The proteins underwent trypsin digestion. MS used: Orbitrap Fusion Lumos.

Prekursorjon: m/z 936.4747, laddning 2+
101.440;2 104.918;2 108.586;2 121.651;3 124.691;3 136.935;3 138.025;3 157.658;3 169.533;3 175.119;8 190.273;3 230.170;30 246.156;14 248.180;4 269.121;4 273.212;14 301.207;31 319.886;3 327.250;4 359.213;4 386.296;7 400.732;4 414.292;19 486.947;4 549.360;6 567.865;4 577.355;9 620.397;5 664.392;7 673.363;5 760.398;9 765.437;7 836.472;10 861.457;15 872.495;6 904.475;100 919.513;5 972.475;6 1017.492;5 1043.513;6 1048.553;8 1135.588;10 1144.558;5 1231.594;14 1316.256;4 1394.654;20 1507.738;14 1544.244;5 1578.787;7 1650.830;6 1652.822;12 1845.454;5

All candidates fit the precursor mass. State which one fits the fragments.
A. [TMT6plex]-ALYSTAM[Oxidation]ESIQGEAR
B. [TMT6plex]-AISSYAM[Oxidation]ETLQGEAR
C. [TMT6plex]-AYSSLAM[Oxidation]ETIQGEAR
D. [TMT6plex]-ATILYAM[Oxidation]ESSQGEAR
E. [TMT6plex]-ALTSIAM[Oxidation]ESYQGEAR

Option A: [TMT6plex]-ALYSTAM[Oxidation]ESIQGEAR. The b and y ion matches total 10 for A, 5 for B, 4 for C, 3 for D and 4 for E.

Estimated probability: 99%
Ions assigned: 904.48 -> p-CH4SO++, 301.21 -> b1, 230.17 -> tag ion, 1394.65 -> y13-CH4SO, 414.29 -> b2, 1231.59 -> y12-CH4SO, 273.21 -> a1, 246.16 -> y2, 1507.74 -> y14-CH4SO, 1135.59 -> b9-CH4SO, 836.47 -> b6, 760.40 -> y7, 577.36 -> b3, 175.12 -> y1, 1048.55 -> b8-CH4SO, 386.30 -> a2, 765.44 -> b5, 664.39 -> b4, 1043.51 -> y10-CH4SO, 972.48 -> y9-CH4SO, 549.36 -> a3, 919.51 -> b7-CH4SO, 1144.56 -> y11-CH4SO, 673.36 -> y6